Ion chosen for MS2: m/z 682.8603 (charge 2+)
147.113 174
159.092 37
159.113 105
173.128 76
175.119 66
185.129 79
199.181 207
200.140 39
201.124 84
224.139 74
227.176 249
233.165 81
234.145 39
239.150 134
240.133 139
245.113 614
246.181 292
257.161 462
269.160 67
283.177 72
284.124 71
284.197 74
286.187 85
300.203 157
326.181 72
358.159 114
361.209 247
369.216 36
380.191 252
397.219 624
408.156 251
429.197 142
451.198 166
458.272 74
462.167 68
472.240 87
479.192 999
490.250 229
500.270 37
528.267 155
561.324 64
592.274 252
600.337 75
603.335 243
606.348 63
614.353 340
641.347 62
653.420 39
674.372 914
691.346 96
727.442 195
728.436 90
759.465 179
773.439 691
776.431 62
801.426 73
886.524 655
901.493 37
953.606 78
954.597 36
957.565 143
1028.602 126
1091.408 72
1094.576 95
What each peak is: 147.113 y1 +K, 246.181 y2 +V, 361.209 y3 +D, 490.250 y4 +E, 603.335 y5 +L, 674.372 y6 +A, 773.439 y7 +V, 886.524 y8 +L, 957.565 y9 +A, 257.161 b2 +KQ, 408.156 b3 +C[+47.9847], 479.192 b4 +A, 592.274 b5 +L, 691.346 b6 +V, 472.240 y4-H2O, 239.150 b2-H2O, 240.133 b2-NH3, 462.167 b4-NH3, 451.198 a4, 185.129 int. AL, 284.197 int. ALV, 358.159 int. LED, 429.197 int. ALED
What it could be:
1) KQC[+47.9847]ALVALEDVK (prob. 90%)
Modified residues: trioxidation on C3; Monoisotopic mass: 1363.7017 Da; Error: +3.2 ppm; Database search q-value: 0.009; Residues whose order the peaks leave open: K1-Q2

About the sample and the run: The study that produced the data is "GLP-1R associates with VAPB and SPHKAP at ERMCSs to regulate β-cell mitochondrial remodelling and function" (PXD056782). Biological source: Rattus norvegicus. For digestion, trypsin was used. MS/MS on Q Exactive, fragmentation by HCD.